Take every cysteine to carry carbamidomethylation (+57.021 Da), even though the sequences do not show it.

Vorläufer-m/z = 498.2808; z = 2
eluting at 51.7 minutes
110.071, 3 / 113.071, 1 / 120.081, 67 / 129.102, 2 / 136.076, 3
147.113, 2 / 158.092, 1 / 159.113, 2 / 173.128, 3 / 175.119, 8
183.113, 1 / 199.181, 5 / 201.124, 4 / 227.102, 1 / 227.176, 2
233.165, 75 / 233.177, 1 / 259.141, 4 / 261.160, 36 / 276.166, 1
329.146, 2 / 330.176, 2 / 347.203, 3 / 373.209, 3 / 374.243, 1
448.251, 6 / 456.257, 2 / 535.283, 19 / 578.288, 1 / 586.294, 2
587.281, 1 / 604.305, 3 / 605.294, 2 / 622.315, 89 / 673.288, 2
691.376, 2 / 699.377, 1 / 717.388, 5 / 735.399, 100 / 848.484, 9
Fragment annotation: 120.081 (immonium F), 158.092 (y(1)-NH3), 173.128 (int. IS-CO), 175.119 (y(1)), 183.113 (int. IS-H2O), 199.181 (int. LI-CO), 201.124 (int. IS), 227.176 (int. LI), 233.165 (a(2)), 259.141 (y(2)-NH3), 261.160 (b(2)), 276.166 (y(2)), 330.176 (y(3)-NH3), 347.203 (y(3)), 374.243 (b(3)), 448.251 (y(4)), 535.283 (y(5)), 604.305 (y(6)-H2O), 605.294 (y(6)-NH3), 622.315 (y(6)), 717.388 (y(7)-H2O), 735.399 (y(7)), 848.484 (y(8))
Best candidate: FLISSTATR (99%)
Molecular formula: C44H74N12O14 | Precursor error: +2.3 ppm | Protein: Amidohydrolase family protein (GQ588_02675, A0A857DG61) | Position in protein: 62-70 | Order not shown by the fragments: none

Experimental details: Material from Dehalobacter restrictus was analysed. Peptides were produced with trypsin as the protease. Instrument and fragmentation method: Orbitrap Exploris 480, HCD.